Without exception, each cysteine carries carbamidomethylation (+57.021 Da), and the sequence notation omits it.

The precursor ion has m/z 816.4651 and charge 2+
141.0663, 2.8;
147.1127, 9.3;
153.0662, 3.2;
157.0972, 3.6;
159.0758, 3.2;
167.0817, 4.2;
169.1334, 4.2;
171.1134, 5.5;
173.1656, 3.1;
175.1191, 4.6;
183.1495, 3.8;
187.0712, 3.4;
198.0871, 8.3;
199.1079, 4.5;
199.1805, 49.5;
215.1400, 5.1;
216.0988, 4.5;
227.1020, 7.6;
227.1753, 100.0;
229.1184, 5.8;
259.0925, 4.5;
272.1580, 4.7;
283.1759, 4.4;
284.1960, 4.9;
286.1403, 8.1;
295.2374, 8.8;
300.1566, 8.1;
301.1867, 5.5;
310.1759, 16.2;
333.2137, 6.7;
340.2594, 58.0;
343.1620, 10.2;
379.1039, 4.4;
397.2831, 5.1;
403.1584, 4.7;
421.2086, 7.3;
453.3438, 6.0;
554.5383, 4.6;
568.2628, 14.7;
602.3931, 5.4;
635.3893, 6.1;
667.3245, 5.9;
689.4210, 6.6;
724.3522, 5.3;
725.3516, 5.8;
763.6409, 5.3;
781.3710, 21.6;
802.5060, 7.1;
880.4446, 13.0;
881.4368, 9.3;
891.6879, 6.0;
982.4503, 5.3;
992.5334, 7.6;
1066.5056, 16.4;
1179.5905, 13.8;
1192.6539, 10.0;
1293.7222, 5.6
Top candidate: ILLLLGEVGGVEEYK [99%]
Modifications: none; Elemental formula: C76H126N16O23; Calculated monoisotopic mass: 1630.9182 Da; Precursor error: -1.5 ppm; Explained intensity: 69%; Bond coverage: 11 of 14; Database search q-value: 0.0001; Protein match: ATP citrate synthase (MMYC01_202379, A0A175W850); Position in protein: 262-276; Measured neutral mass: 1630.916 Da
Peak assignments:
y1: 147.11
internal VG: 157.10
internal GE-CO: 159.08
internal LG: 171.11
internal GE: 187.07
a2: 199.18
b2: 227.18
internal EV: 229.12
internal EE: 259.09
internal LLG: 284.20
internal GEV: 286.14
internal LGE: 300.16
y2: 310.18
b3: 340.26
internal GEVG: 343.16
internal LLLG: 397.28
y3-H2O: 421.21
b4: 453.34
y4: 568.26
y5: 667.32
y6: 724.35
y7: 781.37
y8: 880.44
y10: 1066.51
y11: 1179.59

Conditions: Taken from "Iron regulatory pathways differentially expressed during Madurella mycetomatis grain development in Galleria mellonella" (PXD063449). This one is from Madurella mycetomatis. Recorded for this sample: strain: MM55; material: mycelia; treatment: iron limitation; time: 7 days; medium: iron-deplete yeast nitrogen base with glucose and glutamine, pH 6.5; extract: SDS lysate, FASP tryptic digest. Enzyme used for proteolysis: trypsin. MS instrument: Q Exactive | fragmentation: HCD.